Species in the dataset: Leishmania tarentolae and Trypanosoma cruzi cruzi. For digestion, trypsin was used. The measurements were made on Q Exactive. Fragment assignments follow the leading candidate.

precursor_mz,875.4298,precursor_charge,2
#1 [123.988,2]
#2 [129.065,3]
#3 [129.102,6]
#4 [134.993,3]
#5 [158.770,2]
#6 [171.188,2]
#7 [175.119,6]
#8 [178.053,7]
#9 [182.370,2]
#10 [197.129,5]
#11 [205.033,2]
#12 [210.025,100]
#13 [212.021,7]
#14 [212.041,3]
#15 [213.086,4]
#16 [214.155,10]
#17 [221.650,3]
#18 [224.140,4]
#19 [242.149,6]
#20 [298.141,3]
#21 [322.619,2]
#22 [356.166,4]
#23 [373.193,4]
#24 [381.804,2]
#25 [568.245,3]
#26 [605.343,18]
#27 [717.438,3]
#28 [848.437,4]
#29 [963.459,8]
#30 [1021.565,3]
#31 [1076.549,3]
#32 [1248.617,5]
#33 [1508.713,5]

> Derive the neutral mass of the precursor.
1748.845 Da, found by subtracting 1.00728 from the m/z and multiplying the difference by 2.

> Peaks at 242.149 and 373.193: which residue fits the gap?
Delta = 131.044; match: methionine (M) (residue mass 131.040).

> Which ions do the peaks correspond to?
175.119 = y1 +R, 605.343 = y5, 848.437 = y7 +QD, 963.459 = y8 +D, 1076.549 = y9 +L, 1248.617 = y11 +TA, 1508.713 = y13 +ME, 242.149 = b2 +QL, 373.193 = b3 +M, 224.140 = b2-H2O, 356.166 = b3-NH3, 214.155 = a2

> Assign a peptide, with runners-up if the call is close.
QLMETALDQDPAYVR, high, 99%

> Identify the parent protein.
Nudix hydrolase domain-containing protein (LtaPh_3226300, A0A640KVK5, Leishmania tarentolae), residues 256 to 270.

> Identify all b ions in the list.
b2 and b3.

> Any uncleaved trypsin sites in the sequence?
Count: 0.

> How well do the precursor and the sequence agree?
That is an error of +2.7 ppm, since the calculated m/z is 875.4274.